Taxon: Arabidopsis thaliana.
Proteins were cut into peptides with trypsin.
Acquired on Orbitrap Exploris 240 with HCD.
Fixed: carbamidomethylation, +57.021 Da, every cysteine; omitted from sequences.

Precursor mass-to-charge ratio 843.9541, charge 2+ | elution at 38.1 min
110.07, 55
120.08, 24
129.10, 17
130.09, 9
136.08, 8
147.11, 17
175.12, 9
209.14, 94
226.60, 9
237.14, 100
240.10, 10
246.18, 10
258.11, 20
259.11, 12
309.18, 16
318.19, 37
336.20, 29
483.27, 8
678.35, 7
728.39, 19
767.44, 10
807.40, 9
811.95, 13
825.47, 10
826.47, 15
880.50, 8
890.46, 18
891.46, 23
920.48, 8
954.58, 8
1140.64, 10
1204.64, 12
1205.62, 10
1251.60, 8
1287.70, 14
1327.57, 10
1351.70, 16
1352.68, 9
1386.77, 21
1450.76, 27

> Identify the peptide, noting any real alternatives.
HVVFGQVIEGM[+15.9949]EVVK
Confidence in the match: 99%

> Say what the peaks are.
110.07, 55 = immonium H
120.08, 24 = immonium F
129.10, 17 = y1-18
130.09, 9 = y1-17
136.08, 8 = ?
147.11, 17 = y1
175.12, 9 = ?
209.14, 94 = a2
226.60, 9 = ?
237.14, 100 = b2
240.10, 10 = ?
246.18, 10 = y2
258.11, 20 = ?
259.11, 12 = ?
309.18, 16 = ?
318.19, 37 = b3-18
336.20, 29 = b3
483.27, 8 = b4
678.35, 7 = y6
728.39, 19 = ?
767.44, 10 = ?
807.40, 9 = y7
811.95, 13 = precursor-64^2
825.47, 10 = ?
826.47, 15 = ?
880.50, 8 = b8
890.46, 18 = ?
891.46, 23 = ?
920.48, 8 = y8
954.58, 8 = ?
1140.64, 10 = y11-64
1204.64, 12 = y11
1205.62, 10 = ?
1251.60, 8 = ?
1287.70, 14 = y12-64
1327.57, 10 = ?
1351.70, 16 = y12
1352.68, 9 = ?
1386.77, 21 = y13-64
1450.76, 27 = y13

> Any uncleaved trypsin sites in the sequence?
Count: 0.